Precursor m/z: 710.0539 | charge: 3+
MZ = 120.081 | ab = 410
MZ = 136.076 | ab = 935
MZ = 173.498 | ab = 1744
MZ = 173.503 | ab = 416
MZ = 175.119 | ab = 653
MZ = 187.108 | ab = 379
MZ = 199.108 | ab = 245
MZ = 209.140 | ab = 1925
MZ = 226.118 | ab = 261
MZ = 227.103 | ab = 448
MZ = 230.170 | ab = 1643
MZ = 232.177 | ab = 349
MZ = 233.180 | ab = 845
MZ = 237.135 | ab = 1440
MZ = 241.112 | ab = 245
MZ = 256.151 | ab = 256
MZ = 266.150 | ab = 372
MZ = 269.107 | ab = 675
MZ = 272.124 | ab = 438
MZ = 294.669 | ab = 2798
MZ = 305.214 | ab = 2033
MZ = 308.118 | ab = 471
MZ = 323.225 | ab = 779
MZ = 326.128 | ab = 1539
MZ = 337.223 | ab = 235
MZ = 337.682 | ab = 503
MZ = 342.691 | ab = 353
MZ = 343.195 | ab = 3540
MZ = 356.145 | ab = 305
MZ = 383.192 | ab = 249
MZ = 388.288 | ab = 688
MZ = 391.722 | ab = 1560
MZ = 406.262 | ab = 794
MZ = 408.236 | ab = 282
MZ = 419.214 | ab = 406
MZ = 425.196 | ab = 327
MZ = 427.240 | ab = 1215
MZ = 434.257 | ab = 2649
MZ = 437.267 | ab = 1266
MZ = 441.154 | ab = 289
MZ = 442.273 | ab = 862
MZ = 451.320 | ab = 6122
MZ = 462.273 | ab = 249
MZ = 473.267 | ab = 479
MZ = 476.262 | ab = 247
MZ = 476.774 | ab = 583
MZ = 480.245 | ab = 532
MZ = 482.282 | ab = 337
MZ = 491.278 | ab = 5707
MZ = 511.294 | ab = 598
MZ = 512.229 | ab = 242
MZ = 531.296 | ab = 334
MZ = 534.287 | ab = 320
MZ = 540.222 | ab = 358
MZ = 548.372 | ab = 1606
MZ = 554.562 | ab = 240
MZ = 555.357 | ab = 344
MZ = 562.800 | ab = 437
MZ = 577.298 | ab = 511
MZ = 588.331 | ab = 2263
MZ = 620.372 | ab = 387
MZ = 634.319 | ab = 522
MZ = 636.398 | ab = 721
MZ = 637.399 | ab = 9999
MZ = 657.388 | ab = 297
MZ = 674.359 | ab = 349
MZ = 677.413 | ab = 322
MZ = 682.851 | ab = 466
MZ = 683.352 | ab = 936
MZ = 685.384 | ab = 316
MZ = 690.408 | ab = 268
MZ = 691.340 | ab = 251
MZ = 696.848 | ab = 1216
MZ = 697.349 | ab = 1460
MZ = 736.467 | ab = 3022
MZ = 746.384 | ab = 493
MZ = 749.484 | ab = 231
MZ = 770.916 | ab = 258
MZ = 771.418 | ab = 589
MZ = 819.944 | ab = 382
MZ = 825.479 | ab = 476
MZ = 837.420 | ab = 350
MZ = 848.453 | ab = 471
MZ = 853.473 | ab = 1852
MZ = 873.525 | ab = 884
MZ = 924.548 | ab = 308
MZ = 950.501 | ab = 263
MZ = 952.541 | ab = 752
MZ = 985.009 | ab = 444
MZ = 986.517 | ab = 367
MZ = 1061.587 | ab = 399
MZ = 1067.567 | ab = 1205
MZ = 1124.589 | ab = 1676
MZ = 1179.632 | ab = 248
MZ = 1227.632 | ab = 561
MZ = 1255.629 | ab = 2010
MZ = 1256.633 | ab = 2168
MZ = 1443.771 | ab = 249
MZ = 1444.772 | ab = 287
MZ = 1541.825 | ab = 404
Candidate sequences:
1) (tmtpro)-EGPPPAVDGMHVWK(tmtpro) (prob. 99%)
PTMs: a TMTpro tag on the N-terminus and a TMTpro tag on K14 | Molecular formula: C85[13C]14H152N20[15N]4O25S | Theoretical neutral mass: 2127.1432 Da | Precursor error: -1.6 ppm | Matched intensity: 63% | From protein: Prenylcysteine oxidase 1 (Pcyox1, Q99ML5) | Protein positions: 392-405 | Taxon: Rattus norvegicus | Neutral mass: 2127.140 Da | Stretches of unproven order: P5-A6
Assigned peaks: 209.14 = int. HV-CO, 237.14 = int. HV, 241.11 = int. MH-CO, 266.15 = int. PPA, 269.11 = int. MH, 272.12 = int. VDG, 305.21 = tag ion, 326.13 = int. GMH, 383.19 = int. PAVD, 406.26 = a1, 425.20 = int. GMHV, 434.26 = b1, 437.27 = y4++, 441.15 = int. DGMH, 451.32 = y1, 462.27 = int. PPPAV, 473.27 = b2-H2O, 480.25 = int. PPAVD, 491.28 = b2, 531.30 = y6++, 577.30 = int. PPPAVD, 588.33 = b3, 620.37 = y2-NH3, 637.40 = y2, 657.39 = a4, 685.38 = b4, 696.85 = b11++, 697.35 = b11++ 13C, 736.47 = y3, 746.38 = b12++, 770.92 = y11++, 825.48 = a6, 853.47 = b6, 873.53 = y4, 924.55 = a7, 952.54 = b7, 1061.59 = y6, 1067.57 = b8, 1124.59 = b9, 1227.63 = a10, 1255.63 = b10, 1256.63 = b10 13C, 1443.77 = y10, 1444.77 = y10 13C

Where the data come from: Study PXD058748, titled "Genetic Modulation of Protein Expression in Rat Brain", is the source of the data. This one is from Rattus norvegicus. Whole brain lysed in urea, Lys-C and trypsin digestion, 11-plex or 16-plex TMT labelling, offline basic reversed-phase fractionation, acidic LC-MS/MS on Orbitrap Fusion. The sample: material: whole brain. Protein cleavage by trypsin. Spectra were recorded on Orbitrap Fusion using HCD fragmentation.